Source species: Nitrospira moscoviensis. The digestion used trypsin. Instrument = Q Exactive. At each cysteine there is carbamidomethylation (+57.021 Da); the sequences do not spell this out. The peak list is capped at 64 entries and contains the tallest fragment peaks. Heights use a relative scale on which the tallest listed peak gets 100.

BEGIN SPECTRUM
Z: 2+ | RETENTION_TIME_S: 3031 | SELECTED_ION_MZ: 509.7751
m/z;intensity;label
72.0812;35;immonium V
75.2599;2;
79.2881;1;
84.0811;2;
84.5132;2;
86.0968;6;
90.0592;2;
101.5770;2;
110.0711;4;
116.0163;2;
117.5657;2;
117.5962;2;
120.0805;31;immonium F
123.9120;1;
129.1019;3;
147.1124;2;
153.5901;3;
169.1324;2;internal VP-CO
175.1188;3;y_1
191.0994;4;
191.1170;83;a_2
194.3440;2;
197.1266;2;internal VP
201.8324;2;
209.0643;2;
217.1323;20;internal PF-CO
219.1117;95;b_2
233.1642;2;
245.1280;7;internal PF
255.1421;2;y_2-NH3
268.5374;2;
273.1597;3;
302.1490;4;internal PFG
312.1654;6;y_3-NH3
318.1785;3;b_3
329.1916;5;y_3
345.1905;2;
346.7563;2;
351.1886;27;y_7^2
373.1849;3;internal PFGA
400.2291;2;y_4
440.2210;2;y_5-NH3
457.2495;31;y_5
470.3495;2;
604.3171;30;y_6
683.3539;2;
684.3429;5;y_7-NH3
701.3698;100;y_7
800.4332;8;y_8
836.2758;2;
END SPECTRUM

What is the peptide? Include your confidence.
AFVPFGAGPR 99%

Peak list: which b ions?
b2 and b3.

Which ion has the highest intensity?
The ion y_7 gives the peak at m/z 701.3698; it corresponds to the last 7 residues (PFGAGPR), charge 1+.

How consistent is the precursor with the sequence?
Calculated m/z 509.7771 implies an error of -3.9 ppm.

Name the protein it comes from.
Putative Cytochrome P450 (NITMOv2_0520, A0A0K2G7L5), residues 430 to 439.